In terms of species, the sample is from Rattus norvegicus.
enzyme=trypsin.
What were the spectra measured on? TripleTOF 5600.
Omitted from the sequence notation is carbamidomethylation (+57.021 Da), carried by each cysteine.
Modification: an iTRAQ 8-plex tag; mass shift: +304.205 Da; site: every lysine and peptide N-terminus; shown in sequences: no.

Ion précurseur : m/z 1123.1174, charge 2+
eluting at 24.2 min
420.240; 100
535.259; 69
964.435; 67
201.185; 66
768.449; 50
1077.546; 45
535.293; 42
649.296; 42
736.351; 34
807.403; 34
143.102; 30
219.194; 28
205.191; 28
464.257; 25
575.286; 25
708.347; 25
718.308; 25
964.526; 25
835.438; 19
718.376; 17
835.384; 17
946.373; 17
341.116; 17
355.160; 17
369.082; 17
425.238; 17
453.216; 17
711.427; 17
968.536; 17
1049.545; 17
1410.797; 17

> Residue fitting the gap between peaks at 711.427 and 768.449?
It works out to 57.022, which fits glycine (G) (residue mass 57.021).

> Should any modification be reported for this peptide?
None to report.

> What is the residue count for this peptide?
The peptide has 15 residues.

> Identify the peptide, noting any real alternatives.
DDNSVELTVAEGPYK (confidence 0.99)

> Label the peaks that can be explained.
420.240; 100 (b1)
535.259; 69 (b2)
964.435; 67 (b6)
201.185; 66 (?)
768.449; 50 (y4)
1077.546; 45 (b7)
535.293; 42 (?)
649.296; 42 (?)
736.351; 34 (b4)
807.403; 34 (?)
143.102; 30 (?)
219.194; 28 (?)
205.191; 28 (?)
464.257; 25 (?)
575.286; 25 (?)
708.347; 25 (a4)
718.308; 25 (?)
964.526; 25 (?)
835.438; 19 (?)
718.376; 17 (?)
835.384; 17 (?)
946.373; 17 (?)
341.116; 17 (?)
355.160; 17 (internal AEGP)
369.082; 17 (?)
425.238; 17 (?)
453.216; 17 (?)
711.427; 17 (y3)
968.536; 17 (y6)
1049.545; 17 (a7)
1410.797; 17 (y10)